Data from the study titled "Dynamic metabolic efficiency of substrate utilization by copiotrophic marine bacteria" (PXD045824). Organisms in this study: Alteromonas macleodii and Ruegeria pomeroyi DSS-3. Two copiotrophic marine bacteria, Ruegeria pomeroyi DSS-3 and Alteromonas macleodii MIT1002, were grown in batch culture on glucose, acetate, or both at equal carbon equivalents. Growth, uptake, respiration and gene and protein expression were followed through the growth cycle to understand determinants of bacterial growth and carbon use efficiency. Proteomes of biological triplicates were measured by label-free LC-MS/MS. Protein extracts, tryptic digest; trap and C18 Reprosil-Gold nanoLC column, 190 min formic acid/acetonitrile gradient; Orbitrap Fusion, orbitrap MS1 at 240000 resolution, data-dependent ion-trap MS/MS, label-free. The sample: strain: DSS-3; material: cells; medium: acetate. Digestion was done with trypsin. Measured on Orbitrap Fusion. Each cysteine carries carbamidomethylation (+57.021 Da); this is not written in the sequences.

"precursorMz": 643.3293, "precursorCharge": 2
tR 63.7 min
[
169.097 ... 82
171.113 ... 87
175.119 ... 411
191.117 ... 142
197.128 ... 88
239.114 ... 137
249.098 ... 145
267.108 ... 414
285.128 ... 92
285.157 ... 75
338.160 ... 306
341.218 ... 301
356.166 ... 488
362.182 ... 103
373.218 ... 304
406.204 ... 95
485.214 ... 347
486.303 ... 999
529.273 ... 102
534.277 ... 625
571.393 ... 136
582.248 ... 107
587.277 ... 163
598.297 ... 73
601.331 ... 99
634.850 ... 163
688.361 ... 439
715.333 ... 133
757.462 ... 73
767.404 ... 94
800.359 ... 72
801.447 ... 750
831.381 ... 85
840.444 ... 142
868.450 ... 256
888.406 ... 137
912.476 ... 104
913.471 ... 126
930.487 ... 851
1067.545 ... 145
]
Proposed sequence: AFHEISDIPTR - 0.99
PTMs: none
Elemental formula: C57H88N16O18
Bond coverage: 8 of 10
Order not fixed by the main ion series: A1-F2, P9-T10
Fragment assignments: y1 175.119, a2 191.117, int. HE-CO 239.114, int. HE-H2O 249.098, int. HE 267.108, b3-H2O 338.160, y3 373.218, b4 485.214, y4 486.303, y9++ 534.277, b5 598.297, y5 601.331, y6 688.361, b7 800.359, y7 801.447, y8-H2O 912.476, y8 930.487, y9 1067.545